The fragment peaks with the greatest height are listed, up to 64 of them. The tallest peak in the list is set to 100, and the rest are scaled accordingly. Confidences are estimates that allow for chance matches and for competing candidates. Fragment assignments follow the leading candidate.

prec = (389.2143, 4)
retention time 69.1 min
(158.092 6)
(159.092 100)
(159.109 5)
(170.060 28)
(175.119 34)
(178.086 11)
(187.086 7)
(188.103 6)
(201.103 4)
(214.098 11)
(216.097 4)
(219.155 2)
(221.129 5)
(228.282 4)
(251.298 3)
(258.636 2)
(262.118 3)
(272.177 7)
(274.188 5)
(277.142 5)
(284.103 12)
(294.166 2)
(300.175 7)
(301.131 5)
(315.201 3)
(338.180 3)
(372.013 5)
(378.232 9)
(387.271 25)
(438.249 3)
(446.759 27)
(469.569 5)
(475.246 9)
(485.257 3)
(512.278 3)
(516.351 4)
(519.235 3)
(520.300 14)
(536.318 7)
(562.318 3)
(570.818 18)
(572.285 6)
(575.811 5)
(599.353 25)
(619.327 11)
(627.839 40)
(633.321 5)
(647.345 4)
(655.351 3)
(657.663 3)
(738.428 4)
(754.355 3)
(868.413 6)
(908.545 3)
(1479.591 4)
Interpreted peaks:
y1-NH3	158.092
imm. W	159.092
y1	175.119
NT-CO internal	188.103
NT internal	216.097
a2	272.177
y2	274.188
HR internal	294.166
b2	300.175
WN internal	301.131
y6++	378.232
y3	387.271
y7-NH3++	438.249
y7++	446.759
y8++	520.300
y9++	570.818
y5	599.353
y10-NH3++	619.327
y10++	627.839
y6-NH3	738.428
Proposed peptide: LWNTFHRPDLVR
Chance of being right: 99%
Formula: C72H108N22O17
Calculated mass: 1552.8263 Da
Mass error: +1.2 ppm
Share of listed intensity explained: 65%
Cleavages seen: 9 of 11
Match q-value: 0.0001

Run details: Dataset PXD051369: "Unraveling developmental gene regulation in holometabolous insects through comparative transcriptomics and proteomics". Organism(s): Bombyx mori. Proteolysis was carried out with trypsin. Mass spectrometer Orbitrap Exploris 480, fragmentation HCD.